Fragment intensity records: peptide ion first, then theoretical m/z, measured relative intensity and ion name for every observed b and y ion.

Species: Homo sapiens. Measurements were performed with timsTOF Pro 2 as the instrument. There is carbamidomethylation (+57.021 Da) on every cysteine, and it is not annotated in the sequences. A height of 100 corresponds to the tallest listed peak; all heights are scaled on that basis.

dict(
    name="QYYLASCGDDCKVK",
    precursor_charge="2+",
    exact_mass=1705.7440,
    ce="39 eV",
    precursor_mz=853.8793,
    Mz=[292.129,455.193,534.307,568.277,639.314,649.334,764.361,821.382,981.413,1068.445,1139.482,1252.566,1333.482,1415.629,1560.646],
    rel=[75,100,65,7,82,45,49,56,64,44,66,98,29,24,44],
    label=["b2","b3","y4","b4","b5","y5","y6","y7","y8","y9","y10","y11","b11","y12","b13"]
)

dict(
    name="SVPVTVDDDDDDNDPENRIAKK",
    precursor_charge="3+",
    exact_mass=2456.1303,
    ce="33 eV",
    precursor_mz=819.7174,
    Mz=[478.288,583.345,822.877,937.904,987.438,1037.962,1087.496,1136.022],
    rel=[74,21,44,74,46,71,24,100],
    label=["y8^2+","b6","y14^2+","y16^2+","y17^2+","y18^2+","y19^2+","y20^2+"]
)

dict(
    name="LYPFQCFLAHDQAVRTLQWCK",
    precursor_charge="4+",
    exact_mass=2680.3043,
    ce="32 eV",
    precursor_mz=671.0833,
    Mz=[277.155,307.143,493.223,645.343,702.856,771.386,806.904,809.365,835.413,863.446,936.981,1016.996,1081.025,1154.559,1404.705],
    rel=[77,93,77,27,58,81,100,40,36,40,81,46,65,55,7],
    label=["b2","y2","y3","y10^2+","y11^2+","y12^2+","y13^2+","b6","y6","y14^2+","y15^2+","y16^2+","y17^2+","y18^2+","y11"]
)

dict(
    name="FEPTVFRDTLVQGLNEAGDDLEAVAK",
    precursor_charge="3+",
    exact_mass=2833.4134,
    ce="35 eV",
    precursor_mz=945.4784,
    Mz=[218.150,277.118,317.218,475.219,517.298,547.269,574.287,603.811,616.294,630.382,653.346,672.836,701.346,717.375,745.409,745.886,765.376,802.428,814.910,859.449,860.436,917.457,923.970,959.489,988.000,988.495,1045.513,1093.531,1103.027,1117.537,1131.074,1159.569,1180.608,1206.615,1224.090,1231.132,1231.580,1279.658,1305.684,1309.143,1344.661,1344.664,1401.686,1433.742,1529.744,1603.848,1628.813],
    rel=[48,74,33,67,36,35,38,30,52,45,47,47,42,79,39,40,25,100,53,32,15,54,49,52,42,45,38,10,18,27,44,26,42,11,27,4,33,27,50,46,21,59,22,23,23,47,22],
    label=["y2","b2","y3","b4","y5","b9^2+","b5","b10^2+","y12^2+","y6","b11^2+","y13^2+","y14^2+","b12^2+","y7","b13^2+","y15^2+","b14^2+","y16^2+","b15^2+","y8","y9","b16^2+","b17^2+","b18^2+","y10","b19^2+","b9","b20^2+","y11","y21^2+","b21^2+","y22^2+","b10","b22^2+","y23^2+","y12","y24^2+","b11","b24^2+","b25^2+","y13","y14","b12","y15","b14","y16"]
)

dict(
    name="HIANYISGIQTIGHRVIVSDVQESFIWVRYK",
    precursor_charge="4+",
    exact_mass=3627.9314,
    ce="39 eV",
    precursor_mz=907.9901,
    Mz=[251.150,376.216,466.277,549.291,599.294,656.356,678.359,712.378,751.425,799.410,831.447,864.509,934.999,987.058,1011.577,1098.609,1216.166,1311.706,1439.764,1459.288],
    rel=[81,60,100,72,52,30,13,10,52,69,45,64,55,16,26,36,65,28,38,65],
    label=["b2","y5^2+","y3","b10^2+","b5","b12^2+","y10^2+","b6","y5","b7","b15^2+","y6","y15^2+","b18^2+","y7","y8","y20^2+","b12","b26^2+","y25^2+"]
)

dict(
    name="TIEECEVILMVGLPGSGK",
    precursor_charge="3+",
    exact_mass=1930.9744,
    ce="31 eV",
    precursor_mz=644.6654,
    Mz=[344.182,348.188,423.231,445.241,558.325,615.346,633.255,714.414,762.297,845.455,861.366,958.539,974.450,1071.623,1087.534,1170.692,1218.574],
    rel=[55,17,35,52,51,96,30,86,22,100,34,38,48,23,33,17,30],
    label=["b3","y4","y9^2+","y5","y6","y7","b5","y8","b6","y9","b7","y10","b8","y11","b9","y12","b10"]
)

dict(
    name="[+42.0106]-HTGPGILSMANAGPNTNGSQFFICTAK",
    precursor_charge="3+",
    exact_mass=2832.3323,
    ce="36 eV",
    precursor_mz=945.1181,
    Mz=[319.198,479.228,561.274,579.784,592.312,636.806,687.330,739.381,792.877,821.388,856.907,886.449,913.928,949.447,1014.508,1047.987,1058.483,1101.540,1115.025,1158.561,1373.652,1487.695],
    rel=[100,59,42,56,43,67,57,50,60,58,32,29,48,51,80,72,56,91,37,79,6,12],
    label=["y3","y4","b11^2+","y10^2+","y5","y11^2+","y12^2+","y6","y14^2+","y15^2+","y16^2+","y7","y17^2+","y18^2+","y8","b21^2+","y20^2+","y9","y21^2+","y10","y12","y13"]
)

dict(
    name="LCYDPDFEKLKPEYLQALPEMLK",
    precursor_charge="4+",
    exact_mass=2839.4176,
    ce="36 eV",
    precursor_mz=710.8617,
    Mz=[274.122,391.237,520.280,552.212,617.333,667.855,705.342,716.381,730.417,764.292,780.429,801.454,818.390,836.971,901.018,911.360,929.512,956.464,965.540,1020.493,1039.074,1040.403,1042.597,1056.011,1145.114,1168.498,1202.627,1205.660,1281.582,1431.755],
    rel=[62,44,49,44,100,59,48,43,57,37,16,49,22,23,37,36,36,50,27,30,61,42,38,55,36,58,33,30,33,41],
    label=["b2","y3","y4","b4","y5","y11^2+","b11^2+","y12^2+","y6","b6","y13^2+","y7","b13^2+","y14^2+","y15^2+","b7","y8","b15^2+","y16^2+","b16^2+","y17^2+","b8","y9","b17^2+","y19^2+","b9","y20^2+","y10","b10","y12"]
)

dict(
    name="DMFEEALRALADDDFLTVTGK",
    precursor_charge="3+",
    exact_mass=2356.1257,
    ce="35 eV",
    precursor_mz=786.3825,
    Mz=[204.134,247.075,305.182,394.143,404.250,496.729,498.256,505.298,523.186,532.247,588.790,591.288,618.382,647.830,652.228,681.822,723.265,739.335,761.399,765.451,796.849,817.941,836.349,853.460,870.383,880.477,917.981,977.449,982.502,992.451,995.504,1056.036,1063.488,1110.531,1176.572,1181.568,1247.609,1362.636,1365.690,1477.663,1592.690],
    rel=[24,17,18,48,21,44,20,25,21,18,3,9,27,20,28,15,15,23,17,17,14,18,12,45,15,14,48,12,100,7,19,62,20,37,22,36,7,2,13,12,7],
    label=["y2","b2","y3","b3","y4","b8^2+","y9^2+","y5","b4","b9^2+","b10^2+","y11^2+","y6","y12^2+","b5","b12^2+","b6","b13^2+","y14^2+","y7","b14^2+","y15^2+","b7","y16^2+","b15^2+","y8","y17^2+","b17^2+","y18^2+","b8","y9","y19^2+","b9","y10","b10","y11","b11","b12","y13","b13","b14"]
)

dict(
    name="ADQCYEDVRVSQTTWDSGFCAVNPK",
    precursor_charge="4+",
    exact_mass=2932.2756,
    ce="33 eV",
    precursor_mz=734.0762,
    Mz=[244.166,315.130,358.208,418.210,457.277,475.161,490.237,528.314,569.235,638.224,640.790,662.285,688.345,726.315,767.266,776.838,827.362,835.413,882.293,892.435,977.915,979.467,981.362,1094.494,1137.463,1230.068,1236.531,1280.573,1323.563,1552.670],
    rel=[29,39,59,52,43,41,52,82,36,22,50,57,75,45,27,100,58,75,29,19,45,29,49,31,5,35,21,21,31,52],
    label=["y2","b3","y3","y7^2+","y4","b4","y9^2+","y5","b9^2+","b5","y11^2+","b11^2+","y6","b12^2+","b6","b13^2+","b14^2+","y7","b7","y8","b16^2+","y9","b8","y10","b9","y21^2+","b10","y11","b11","b13"]
)

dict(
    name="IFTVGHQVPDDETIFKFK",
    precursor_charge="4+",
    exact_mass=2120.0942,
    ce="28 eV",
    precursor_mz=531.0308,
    Mz=[261.160,422.276,456.763,569.345,620.316,655.356,682.429,733.880,783.415,783.476,830.920,882.483,930.978,1027.546,1142.573,1209.590],
    rel=[90,38,100,83,62,98,56,68,53,40,37,28,54,36,27,52],
    label=["b2","y3","y7^2+","y4","y10^2+","b6","y5","y12^2+","b7","y6","y14^2+","b8","y16^2+","y8","y9","b11"]
)

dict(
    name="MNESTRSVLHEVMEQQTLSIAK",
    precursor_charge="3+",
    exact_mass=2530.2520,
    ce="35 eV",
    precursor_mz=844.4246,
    Mz=[462.165,578.282,632.398,642.804,688.858,692.338,757.388,757.858,760.456,888.515,905.415,1017.557,1018.499,1101.020,1148.598,1157.562,1247.666],
    rel=[93,100,69,50,96,49,64,69,60,64,93,34,74,29,59,82,32],
    label=["b4","b10^2+","y6","b11^2+","y12^2+","b12^2+","y13^2+","b13^2+","y7","y8","b8","y9","b9","b19^2+","y10","b20^2+","y11"]
)